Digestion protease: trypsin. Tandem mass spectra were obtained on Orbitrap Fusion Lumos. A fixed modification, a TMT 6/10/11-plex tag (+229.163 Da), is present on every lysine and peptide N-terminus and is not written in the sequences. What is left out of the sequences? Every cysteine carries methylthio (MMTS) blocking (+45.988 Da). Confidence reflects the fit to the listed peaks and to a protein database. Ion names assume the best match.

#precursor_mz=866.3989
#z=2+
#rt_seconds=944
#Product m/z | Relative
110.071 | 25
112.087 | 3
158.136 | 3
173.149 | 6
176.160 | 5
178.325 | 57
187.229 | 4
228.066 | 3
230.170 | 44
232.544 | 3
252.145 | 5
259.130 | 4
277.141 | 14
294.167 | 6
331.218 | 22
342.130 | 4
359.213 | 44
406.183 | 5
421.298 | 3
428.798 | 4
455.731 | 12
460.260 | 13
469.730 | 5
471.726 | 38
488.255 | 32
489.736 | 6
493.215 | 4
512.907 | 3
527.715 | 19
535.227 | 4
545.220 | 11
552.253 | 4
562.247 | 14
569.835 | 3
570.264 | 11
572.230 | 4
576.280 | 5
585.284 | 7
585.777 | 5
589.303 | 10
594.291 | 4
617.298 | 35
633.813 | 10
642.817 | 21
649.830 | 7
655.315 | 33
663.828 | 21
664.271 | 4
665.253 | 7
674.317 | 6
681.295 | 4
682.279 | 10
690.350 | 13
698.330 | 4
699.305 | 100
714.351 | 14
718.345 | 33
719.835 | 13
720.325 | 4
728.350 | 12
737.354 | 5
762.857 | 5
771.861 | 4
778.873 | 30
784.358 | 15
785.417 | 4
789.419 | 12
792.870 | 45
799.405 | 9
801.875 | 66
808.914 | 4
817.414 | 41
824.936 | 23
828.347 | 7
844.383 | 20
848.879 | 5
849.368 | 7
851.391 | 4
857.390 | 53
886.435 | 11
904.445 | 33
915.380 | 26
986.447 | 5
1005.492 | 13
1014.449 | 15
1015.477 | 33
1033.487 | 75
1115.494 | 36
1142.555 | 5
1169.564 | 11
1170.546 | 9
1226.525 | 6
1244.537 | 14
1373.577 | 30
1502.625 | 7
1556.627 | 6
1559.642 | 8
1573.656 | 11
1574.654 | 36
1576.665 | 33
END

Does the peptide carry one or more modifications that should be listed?
None to report.

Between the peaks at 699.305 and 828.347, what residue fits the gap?
The interval measures 129.042 and matches glutamate (E), residue mass 129.043.

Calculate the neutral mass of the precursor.
1730.783 Da, which is the difference m/z − 1.00728 multiplied by 2.

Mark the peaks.
562.247 y4 | 699.305 y5 +H | 828.347 y6 +E | 915.380 y7 +S | 1014.449 y8 +V | 1115.494 y9 +T | 1244.537 y10 +E | 1373.577 y11 +E | 359.213 b1 +E | 488.255 b2 +E | 617.298 b3 +E | 718.345 b4 +T | 817.414 b5 +V | 904.445 b6 +S | 1033.487 b7 +E | 1170.546 b8 +H | 585.777 b8(2+) | 663.828 b9(2+) +R | 728.350 b10(2+) +E | 792.870 b11(2+) +E | 545.220 y4-17 | 681.295 y5-18 | 682.279 y5-17 | 1226.525 y10-18 | 799.405 b5-18 | 886.435 b6-18 | 1015.477 b7-18 | 655.315 b9-17(2+) | 719.835 b10-17(2+) | 784.358 b11-17(2+) | 331.218 a1 | 460.260 a2 | 589.303 a3 | 690.350 a4 | 789.419 a5 | 1005.492 a7 | 1142.555 a8 | 857.390 precursor-18(2+) | 294.167 internal HR | 552.253 internal EHRE | 110.071 immonium H | 112.087 immonium R-17 | 230.170 intact tag

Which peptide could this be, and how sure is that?
EEETVSEHREEE (99%)

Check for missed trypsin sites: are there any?
Missed cleavage count: 1; located after R9.

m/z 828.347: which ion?
m/z 828.347 corresponds to y6, i.e. the last 6 residues (EHREEE), charge 1+.